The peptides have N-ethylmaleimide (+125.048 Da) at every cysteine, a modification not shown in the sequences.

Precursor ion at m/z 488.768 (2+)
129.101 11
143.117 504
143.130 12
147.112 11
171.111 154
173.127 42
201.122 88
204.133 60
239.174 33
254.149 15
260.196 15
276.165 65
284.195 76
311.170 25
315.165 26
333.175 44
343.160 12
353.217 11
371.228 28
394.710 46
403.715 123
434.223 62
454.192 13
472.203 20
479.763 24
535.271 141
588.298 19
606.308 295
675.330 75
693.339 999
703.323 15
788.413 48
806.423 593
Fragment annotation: 147.112 is y1+ +K; 204.133 is y2+ +G; 333.175 is y3+ +E; 434.223 is y4+ +T; 535.271 is y5+ +T; 606.308 is y6+ +A; 693.339 is y7+ +S; 806.423 is y8+ +I; 403.715 is y8++; 171.111 is b2+ +GI; 284.195 is b3+ +I; 371.228 is b4+ +S; 129.101 is y1-H2O+; 315.165 is y3-H2O+; 588.298 is y6-H2O+; 675.330 is y7-H2O+; 788.413 is y8-H2O+; 394.710 is y8-H2O++; 353.217 is b4-H2O+; 143.117 is a2+; 479.763 is precursor-H2O++; 173.127 is internal IS-CO; 201.122 is internal IS
Hits:
1. GIISATTEGK	99%
Chemical formula: C41H73N11O16
Intensity explained: 94%
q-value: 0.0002

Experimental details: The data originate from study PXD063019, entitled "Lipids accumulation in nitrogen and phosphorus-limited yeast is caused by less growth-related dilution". Species in the dataset: Yarrowia lipolytica and Rhodotorula toruloides. The sample: strain: IFO0880; material: cells; method: label-free data-dependent acquisition, Orbitrap Fusion Lumos. Protease for the digest: trypsin. The fragmentation method was HCD.